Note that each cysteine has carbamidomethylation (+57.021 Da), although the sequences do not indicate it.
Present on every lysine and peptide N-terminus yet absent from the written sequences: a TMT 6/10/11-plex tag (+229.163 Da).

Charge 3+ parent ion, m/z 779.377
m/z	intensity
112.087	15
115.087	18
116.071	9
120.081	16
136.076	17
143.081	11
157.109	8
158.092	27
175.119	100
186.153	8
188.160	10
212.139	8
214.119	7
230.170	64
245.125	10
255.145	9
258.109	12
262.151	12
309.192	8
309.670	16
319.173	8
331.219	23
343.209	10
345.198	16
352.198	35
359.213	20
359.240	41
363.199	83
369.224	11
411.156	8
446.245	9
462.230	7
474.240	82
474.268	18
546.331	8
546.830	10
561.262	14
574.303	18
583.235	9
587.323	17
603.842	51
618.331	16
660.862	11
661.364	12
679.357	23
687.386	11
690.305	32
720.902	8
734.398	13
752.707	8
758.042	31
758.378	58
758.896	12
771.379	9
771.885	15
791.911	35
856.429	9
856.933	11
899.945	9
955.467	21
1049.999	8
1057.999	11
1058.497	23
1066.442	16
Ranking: {"EDIFKDNFDEM[Oxidation]DTSR": "99%"}
Theoretical neutral mass: 2335.1044 Da; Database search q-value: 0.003; Source protein: Tubulin gamma-1 chain (Tubg1, P83887); Order not fixed by the main ion series: F8-D9, M11-D12
Assignments:
| m/z | ion |
|---|---|
| 112.087 | Imm-R-NH3 |
| 120.081 | Imm-F |
| 157.109 | y1-H2O |
| 158.092 | y1-NH3 |
| 175.119 | y1 |
| 230.170 | whole tag |
| 245.125 | y2-NH3 |
| 262.151 | y2 |
| 331.219 | a1 |
| 359.213 | b1 |
| 363.199 | y3 |
| 446.245 | a2 |
| 474.240 | b2 |
| 546.331 | b5++ |
| 546.830 | b5++ 13C |
| 561.262 | y5-CH4SO |
| 587.323 | b3 |
| 603.842 | b6++ |
| 660.862 | b7++ |
| 661.364 | b7++ 13C |
| 690.305 | y6-CH4SO |
| 734.398 | b4 |
| 758.042 | prec-CH4SO+++ |
| 758.378 | prec-CH4SO+++ 13C |
| 791.911 | b9++ |
| 856.429 | b10++ |
| 856.933 | b10++ 13C |
| 1066.442 | y9-CH4SO |

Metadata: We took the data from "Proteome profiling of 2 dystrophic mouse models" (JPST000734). The sample was sourced from Mus musculus. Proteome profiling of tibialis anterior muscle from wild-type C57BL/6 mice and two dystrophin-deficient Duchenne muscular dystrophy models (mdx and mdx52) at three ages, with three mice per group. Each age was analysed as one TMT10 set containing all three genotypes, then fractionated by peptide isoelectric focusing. Recorded for this sample: strain: C57BL/6 background; material: tibialis anterior muscle; health: mixed: healthy and Duchenne muscular dystrophy models; multiplexed genotypes: wild type, mdx, mdx52 (3 mice each); fraction: IEF fraction 10. The proteins were cleaved with trypsin. Mass spectrometer Q Exactive, fragmentation HCD.